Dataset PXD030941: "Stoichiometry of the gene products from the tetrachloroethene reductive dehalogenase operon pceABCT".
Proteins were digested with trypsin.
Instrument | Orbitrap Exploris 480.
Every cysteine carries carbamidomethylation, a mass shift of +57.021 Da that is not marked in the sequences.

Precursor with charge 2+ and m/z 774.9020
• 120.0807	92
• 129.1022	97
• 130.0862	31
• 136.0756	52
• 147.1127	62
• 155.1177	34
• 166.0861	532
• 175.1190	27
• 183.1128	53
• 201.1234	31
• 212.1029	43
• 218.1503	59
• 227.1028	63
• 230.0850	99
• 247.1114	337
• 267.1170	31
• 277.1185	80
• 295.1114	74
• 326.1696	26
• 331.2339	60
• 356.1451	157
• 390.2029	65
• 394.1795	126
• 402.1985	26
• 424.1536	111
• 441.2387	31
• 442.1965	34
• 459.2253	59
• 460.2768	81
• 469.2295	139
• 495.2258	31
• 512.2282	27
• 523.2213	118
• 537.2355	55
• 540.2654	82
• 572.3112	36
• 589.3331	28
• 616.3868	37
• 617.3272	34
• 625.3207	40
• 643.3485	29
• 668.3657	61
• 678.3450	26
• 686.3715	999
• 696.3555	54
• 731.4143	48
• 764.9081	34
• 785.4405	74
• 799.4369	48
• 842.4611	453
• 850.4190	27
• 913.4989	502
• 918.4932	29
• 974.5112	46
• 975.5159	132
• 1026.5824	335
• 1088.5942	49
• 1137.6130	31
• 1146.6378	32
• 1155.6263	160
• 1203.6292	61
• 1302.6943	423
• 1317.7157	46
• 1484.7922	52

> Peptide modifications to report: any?
Yes. Present: oxidation on M2.

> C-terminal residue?
Lysine, written K.

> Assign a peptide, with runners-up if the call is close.
VM(ox)FELAGVPEEIAK
Certainty: firm, 99%

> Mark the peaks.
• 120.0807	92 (imm. F)
• 129.1022	97 (y1-H2O)
• 130.0862	31 (y1-NH3)
• 136.0756	52 (?)
• 147.1127	62 (y1)
• 155.1177	34 (?)
• 166.0861	532 (?)
• 175.1190	27 (?)
• 183.1128	53 (b2-CH4SO)
• 201.1234	31 (y2-NH3)
• 212.1029	43 (?)
• 218.1503	59 (y2)
• 227.1028	63 (int(PE))
• 230.0850	99 (?)
• 247.1114	337 (b2)
• 267.1170	31 (int(M(ox)F-CO))
• 277.1185	80 (int(FE))
• 295.1114	74 (int(M(ox)F))
• 326.1696	26 (int(VPE))
• 331.2339	60 (y3)
• 356.1451	157 (int(PEE))
• 390.2029	65 (int(FEL))
• 394.1795	126 (b3)
• 402.1985	26 (?)
• 424.1536	111 (int(M(ox)FE))
• 441.2387	31 (?)
• 442.1965	34 (?)
• 459.2253	59 (b4-CH4SO)
• 460.2768	81 (y4)
• 469.2295	139 (int(PEEI))
• 495.2258	31 (a4)
• 512.2282	27 (?)
• 523.2213	118 (b4)
• 537.2355	55 (int(M(ox)FEL))
• 540.2654	82 (int(PEEIA))
• 572.3112	36 (b5-CH4SO)
• 589.3331	28 (?)
• 616.3868	37 (?)
• 617.3272	34 (?)
• 625.3207	40 (?)
• 643.3485	29 (b6-CH4SO)
• 668.3657	61 (y6-H2O)
• 678.3450	26 (?)
• 686.3715	999 (y6)
• 696.3555	54 (?)
• 731.4143	48 (?)
• 764.9081	34 (?)
• 785.4405	74 (y7)
• 799.4369	48 (b8-CH4SO)
• 842.4611	453 (y8)
• 850.4190	27 (?)
• 913.4989	502 (y9)
• 918.4932	29 (?)
• 974.5112	46 (?)
• 975.5159	132 (?)
• 1026.5824	335 (y10)
• 1088.5942	49 (?)
• 1137.6130	31 (y11-H2O)
• 1146.6378	32 (?)
• 1155.6263	160 (y11)
• 1203.6292	61 (?)
• 1302.6943	423 (y12)
• 1317.7157	46 (?)
• 1484.7922	52 (?)

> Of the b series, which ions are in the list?
b2, b3 and b4.

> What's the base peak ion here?
m/z 686.3715 is identified as y6, representing the last 6 residues (PEEIAK), charge 1+.